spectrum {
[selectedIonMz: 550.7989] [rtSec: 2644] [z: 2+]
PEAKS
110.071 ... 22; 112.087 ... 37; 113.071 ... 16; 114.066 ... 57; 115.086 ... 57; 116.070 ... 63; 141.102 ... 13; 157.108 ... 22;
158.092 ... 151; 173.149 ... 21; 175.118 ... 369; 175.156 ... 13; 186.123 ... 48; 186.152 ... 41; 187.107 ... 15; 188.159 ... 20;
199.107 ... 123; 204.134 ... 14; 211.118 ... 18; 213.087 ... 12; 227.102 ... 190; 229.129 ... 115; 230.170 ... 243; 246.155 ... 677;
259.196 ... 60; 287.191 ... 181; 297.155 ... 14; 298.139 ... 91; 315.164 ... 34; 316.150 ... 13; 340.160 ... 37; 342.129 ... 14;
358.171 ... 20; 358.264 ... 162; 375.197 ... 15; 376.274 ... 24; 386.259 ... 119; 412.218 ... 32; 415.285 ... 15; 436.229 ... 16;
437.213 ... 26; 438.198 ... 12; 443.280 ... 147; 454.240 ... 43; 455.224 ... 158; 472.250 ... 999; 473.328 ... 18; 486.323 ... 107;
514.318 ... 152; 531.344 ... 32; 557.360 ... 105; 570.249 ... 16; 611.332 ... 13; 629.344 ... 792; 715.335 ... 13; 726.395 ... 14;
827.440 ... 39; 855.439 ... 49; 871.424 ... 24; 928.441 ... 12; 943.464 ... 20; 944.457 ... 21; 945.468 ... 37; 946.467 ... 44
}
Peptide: [TMT6plex]-GVGADPEAR
Est. probability: 0.99
Other contenders: none in contention
PTMs: a TMT 6/10/11-plex tag on the N-terminus | Monoisotopic mass: 1099.5825 Da | Precursor mass error: +0.7 ppm | Share of listed intensity explained: 85% | Backbone bonds with an ion: 8 of 8 | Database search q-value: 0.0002 | From protein: Ribosomal RNA processing protein 1 homolog A (RRP1, P56182) | Position in protein: 395-403 | Observed mass: 1099.583 Da | Stretches of unproven order: none
Peak identities: 112.087 is imm R-17 | 157.108 is y1-18 | 158.092 is y1-17 | 175.118 is y1 | 199.107 is internal PE-28 | 213.087 is internal DP | 227.102 is internal PE | 229.129 is y2-17 | 230.170 is tag ion | 246.155 is y2 | 259.196 is a1 | 287.191 is b1 | 298.139 is internal PEA | 342.129 is internal DPE | 358.171 is y7^2 | 358.264 is a2 | 375.197 is y3 | 386.259 is b2 | 415.285 is a3 | 443.280 is b3 | 454.240 is y4-18 | 455.224 is y4-17 | 472.250 is y4 | 486.323 is a4 | 514.318 is b4 | 570.249 is y5-17 | 611.332 is b5-18 | 629.344 is b5 | 715.335 is y7 | 726.395 is b6 | 827.440 is a7 | 855.439 is b7

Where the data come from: Species of origin: Homo sapiens. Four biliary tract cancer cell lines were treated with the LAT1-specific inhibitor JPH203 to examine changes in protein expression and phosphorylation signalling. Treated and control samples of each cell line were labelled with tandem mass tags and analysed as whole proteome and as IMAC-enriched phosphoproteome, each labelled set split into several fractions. Sample details: strain: KKU-055; material: biliary tract cancer cells; extract: whole proteome. Proteolysis was carried out with trypsin. Note that the instrument was Q Exactive.